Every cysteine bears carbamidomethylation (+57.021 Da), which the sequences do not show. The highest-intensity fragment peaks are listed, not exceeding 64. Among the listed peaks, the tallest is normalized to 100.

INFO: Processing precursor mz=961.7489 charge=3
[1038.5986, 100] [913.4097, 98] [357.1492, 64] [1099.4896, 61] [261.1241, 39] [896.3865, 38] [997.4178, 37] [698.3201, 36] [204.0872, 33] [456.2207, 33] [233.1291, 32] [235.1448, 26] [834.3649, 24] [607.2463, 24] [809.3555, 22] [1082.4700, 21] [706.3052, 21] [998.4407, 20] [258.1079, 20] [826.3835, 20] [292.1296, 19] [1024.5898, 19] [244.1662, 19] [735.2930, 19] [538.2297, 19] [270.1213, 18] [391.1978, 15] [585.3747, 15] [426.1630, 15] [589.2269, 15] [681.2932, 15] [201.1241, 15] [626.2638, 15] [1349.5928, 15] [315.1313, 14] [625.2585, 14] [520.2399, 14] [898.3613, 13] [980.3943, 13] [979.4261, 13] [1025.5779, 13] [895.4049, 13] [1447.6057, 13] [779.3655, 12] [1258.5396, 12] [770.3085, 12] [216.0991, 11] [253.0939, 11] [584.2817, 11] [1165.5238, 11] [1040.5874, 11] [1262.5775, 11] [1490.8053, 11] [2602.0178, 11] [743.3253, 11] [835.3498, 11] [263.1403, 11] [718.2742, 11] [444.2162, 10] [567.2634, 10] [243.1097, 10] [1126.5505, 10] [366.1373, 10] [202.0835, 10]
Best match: VYQEGEQYPYYNSYWSQNQVSNH, 0.99
Modifications: none; Calculated monoisotopic mass: 2882.2209 Da; Intensity explained: 64%; Bonds covered: 16 of 22; Organism: Galleria mellonella; Order taken from the database: V1-Y2, G5-E6, P9-N12, N22-H23
Annotated peaks:
913.4097 → y8
357.1492 → y3
1099.4896 → y9
261.1241 → int YP
896.3865 → y8-NH3
997.4178 → b8
698.3201 → y6
456.2207 → y4
233.1291 → int YP-CO
235.1448 → a2
834.3649 → b7
809.3555 → y7-NH3
1082.4700 → y9-NH3
706.3052 → b6
258.1079 → int QE
826.3835 → y7
292.1296 → int YQ
538.2297 → int PYYN
270.1213 → y2
391.1978 → b3
681.2932 → y6-NH3
1349.5928 → y11
315.1313 → int QEG
625.2585 → int PYYNS
520.2399 → b4
980.3943 → b8-NH3
979.4261 → b8-H2O
895.4049 → y8-H2O
216.0991 → int SQ
253.0939 → y2-NH3
584.2817 → y5
1262.5775 → y10
263.1403 → b2
567.2634 → y5-NH3
243.1097 → int QN
202.0835 → int NS

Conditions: Sample: Galleria mellonella. Sample conditions: material: saliva; time: larva; medium: beeswax. The enzyme used for digestion was trypsin. Analysis was carried out on Q Exactive HF.